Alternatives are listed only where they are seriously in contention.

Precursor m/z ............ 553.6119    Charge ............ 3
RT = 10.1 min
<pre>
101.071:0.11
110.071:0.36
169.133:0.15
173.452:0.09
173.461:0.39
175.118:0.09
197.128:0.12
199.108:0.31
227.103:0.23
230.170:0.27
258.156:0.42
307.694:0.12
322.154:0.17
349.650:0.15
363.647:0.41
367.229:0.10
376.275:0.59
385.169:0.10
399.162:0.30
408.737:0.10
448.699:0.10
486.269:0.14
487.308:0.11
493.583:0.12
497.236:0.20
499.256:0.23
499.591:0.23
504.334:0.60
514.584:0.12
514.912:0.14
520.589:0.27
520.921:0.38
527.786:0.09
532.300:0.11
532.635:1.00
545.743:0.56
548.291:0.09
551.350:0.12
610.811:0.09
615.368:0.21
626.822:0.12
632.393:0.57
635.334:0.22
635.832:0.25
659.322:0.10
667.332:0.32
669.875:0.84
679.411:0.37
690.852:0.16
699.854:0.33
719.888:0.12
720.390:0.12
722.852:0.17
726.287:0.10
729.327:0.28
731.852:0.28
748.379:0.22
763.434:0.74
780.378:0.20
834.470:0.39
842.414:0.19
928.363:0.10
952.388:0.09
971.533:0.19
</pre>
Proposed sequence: VPENTM(ox)HAMQQK(tmt) (confident, 99%)
Formula: C66[13C]4H116N19[15N]O22S2
Theoretical neutral mass: 1657.8119 Da
Intensity explained: 46%
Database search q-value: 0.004
Protein: Alpha-actinin-1 (ACTN1, P12814)
Precursor neutral mass: 1657.814 Da
Residues the ladder does not order: N4-M6
Fragment annotation: 101.071 Imm-Q | 110.071 Imm-H | 169.133 a2 | 197.128 b2 | 230.170 cleaved tag | 376.275 y1 | 448.699 b8²⁺ | 486.269 y6²⁺ | 487.308 y2-NH3 | 504.334 y2 | 520.589 y11³⁺ | 520.921 y11³⁺+i | 615.368 y3-NH3 | 632.393 y3 | 635.334 y9-CH4SO²⁺ | 635.832 y9-CH4SO²⁺+i | 667.332 y9²⁺ | 699.854 y10-CH4SO²⁺ | 722.852 y10-H2O²⁺ | 726.287 int PENTM(ox)H | 731.852 y10²⁺ | 748.379 y11-CH4SO²⁺ | 763.434 y4 | 780.378 y11²⁺ | 834.470 y5 | 971.533 y6

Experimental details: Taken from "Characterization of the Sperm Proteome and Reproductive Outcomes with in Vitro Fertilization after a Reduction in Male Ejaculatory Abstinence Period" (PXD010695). Biological source: Homo sapiens. Recorded for this sample: material: sperm from semen; clinical group: normal. Enzyme: trypsin. Measured on Orbitrap Fusion (HCD).